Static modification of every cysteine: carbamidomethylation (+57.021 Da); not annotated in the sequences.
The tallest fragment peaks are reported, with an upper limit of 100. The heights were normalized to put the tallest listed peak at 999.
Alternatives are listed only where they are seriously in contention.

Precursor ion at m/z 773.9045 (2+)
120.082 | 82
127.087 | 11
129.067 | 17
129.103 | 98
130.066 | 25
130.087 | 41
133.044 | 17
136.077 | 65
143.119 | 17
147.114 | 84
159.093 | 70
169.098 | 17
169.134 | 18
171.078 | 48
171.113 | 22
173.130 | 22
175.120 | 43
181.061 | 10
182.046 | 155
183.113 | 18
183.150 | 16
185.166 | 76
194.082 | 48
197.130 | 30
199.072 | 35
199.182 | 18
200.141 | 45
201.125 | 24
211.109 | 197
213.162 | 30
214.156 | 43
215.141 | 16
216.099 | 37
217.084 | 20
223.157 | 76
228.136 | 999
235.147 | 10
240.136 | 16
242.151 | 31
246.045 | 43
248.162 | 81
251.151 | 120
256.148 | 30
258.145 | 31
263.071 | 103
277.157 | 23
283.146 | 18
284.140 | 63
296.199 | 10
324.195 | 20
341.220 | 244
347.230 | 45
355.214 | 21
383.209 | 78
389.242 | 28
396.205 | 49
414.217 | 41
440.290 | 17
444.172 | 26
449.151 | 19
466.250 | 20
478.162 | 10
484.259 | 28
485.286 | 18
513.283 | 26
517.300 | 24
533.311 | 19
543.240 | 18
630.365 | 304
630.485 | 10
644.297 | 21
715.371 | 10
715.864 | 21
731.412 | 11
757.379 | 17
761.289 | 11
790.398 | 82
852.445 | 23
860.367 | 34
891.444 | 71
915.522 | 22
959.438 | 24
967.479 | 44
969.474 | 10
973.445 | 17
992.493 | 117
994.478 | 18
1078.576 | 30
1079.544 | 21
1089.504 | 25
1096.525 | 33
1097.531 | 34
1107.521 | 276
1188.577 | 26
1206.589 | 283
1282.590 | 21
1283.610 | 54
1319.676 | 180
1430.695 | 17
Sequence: VQIVDTTCPWVTK
Match confidence: near certain, 99%
Formula: C69H111N17O21S
Error: +5.4 ppm
Cleavages seen: 11 of 12
Stretches of unproven order: V1-Q2
Matched peaks: b2 (228.136), y5 (630.365), y10 (1206.589), y9 (1107.521), b3 (341.220), b2-NH3 (211.109), y11 (1319.676), y8 (992.493), y1-H2O (129.103), y1 (147.114), y6 (790.398), y2 (248.162), int PWV (383.209), int IV-CO (185.166), y7 (891.444), imm W (159.093), int PW (284.140), y3 (347.230), a2 (200.141), int QI-CO (214.156), y1-NH3 (130.087), int DT-H2O (199.072), int QI (242.151), int PW-CO (256.148), int IV (213.162), int PWVT (484.259), y10-H2O (1188.577), int CPW (444.172), y9-H2O (1089.504), int VT (201.125), int VT-CO (173.130), y12-NH3++ (715.864), int DT (217.084), b3-NH3 (324.195), y4 (533.311), int CPWV (543.240), int VT-H2O (183.113), y12-NH3 (1430.695), b4 (440.290), imm C(cam) (133.044), int DTTC (478.162), y12-H2O++ (715.371)

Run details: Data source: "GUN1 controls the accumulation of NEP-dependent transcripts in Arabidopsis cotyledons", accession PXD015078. Organism: Arabidopsis thaliana. The sample: strain: Col-0; genotype: wild type; material: seedlings (cotyledons); treatment: lincomycin; time: 6 days after sowing; extract: soluble protein fraction. The proteins were cleaved with trypsin. MS/MS acquired on Q Exactive.